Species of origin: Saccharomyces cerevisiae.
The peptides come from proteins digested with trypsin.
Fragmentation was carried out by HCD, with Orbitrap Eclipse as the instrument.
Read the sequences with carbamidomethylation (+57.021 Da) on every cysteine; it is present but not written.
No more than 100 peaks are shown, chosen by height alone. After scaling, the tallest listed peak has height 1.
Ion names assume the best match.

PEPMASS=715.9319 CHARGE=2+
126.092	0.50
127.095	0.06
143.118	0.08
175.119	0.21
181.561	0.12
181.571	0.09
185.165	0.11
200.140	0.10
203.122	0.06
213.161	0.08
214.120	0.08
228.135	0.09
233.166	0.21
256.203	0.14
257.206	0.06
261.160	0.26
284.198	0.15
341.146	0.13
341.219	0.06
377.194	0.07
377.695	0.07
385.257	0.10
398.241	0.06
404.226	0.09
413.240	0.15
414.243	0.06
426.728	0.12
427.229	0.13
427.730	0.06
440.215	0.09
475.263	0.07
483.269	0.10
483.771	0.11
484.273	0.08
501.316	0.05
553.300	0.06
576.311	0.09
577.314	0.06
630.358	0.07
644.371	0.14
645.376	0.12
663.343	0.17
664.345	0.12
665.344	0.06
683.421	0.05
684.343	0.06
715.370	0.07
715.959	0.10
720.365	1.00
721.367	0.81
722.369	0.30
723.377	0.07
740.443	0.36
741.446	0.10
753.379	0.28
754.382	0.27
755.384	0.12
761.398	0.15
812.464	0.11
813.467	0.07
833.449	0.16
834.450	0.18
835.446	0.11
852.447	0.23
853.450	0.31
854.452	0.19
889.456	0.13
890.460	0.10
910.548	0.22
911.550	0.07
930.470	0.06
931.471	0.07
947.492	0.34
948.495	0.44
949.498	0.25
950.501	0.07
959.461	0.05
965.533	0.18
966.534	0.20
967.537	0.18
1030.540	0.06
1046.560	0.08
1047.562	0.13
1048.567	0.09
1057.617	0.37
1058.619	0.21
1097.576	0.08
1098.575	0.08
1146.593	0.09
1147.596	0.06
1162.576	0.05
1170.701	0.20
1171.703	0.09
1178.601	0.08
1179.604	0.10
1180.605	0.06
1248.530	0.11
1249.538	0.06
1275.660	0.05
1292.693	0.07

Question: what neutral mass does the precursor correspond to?
Taking the proton mass 1.00728 off the m/z and then multiplying by 2 gives 1429.849 Da.

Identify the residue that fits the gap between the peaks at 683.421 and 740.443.
A gap of 57.022 fits glycine (G), residue mass 57.021.

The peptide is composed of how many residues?
11 residues.

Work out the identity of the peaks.
126.092: imm(K(ac)-NH3) | 127.095: imm(K(ac)-NH3)+i | 143.118: imm(K(ac)) | 175.119: y1 | 233.166: a2 | 261.160: b2 | 385.257: y3 | 683.421: y5 | 740.443: y6 | 741.446: y6+i | 910.548: y7 | 911.550: y7+i | 1057.617: y8 | 1058.619: y8+i | 1170.701: y9 | 1171.703: y9+i

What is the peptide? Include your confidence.
FLIFK(ac)GK(ac)QPIR
Confidence in the match: 0.90

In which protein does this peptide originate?
Probable glutamine amidotransferase DUG3 (DUG3, P53871), residues 4 to 14.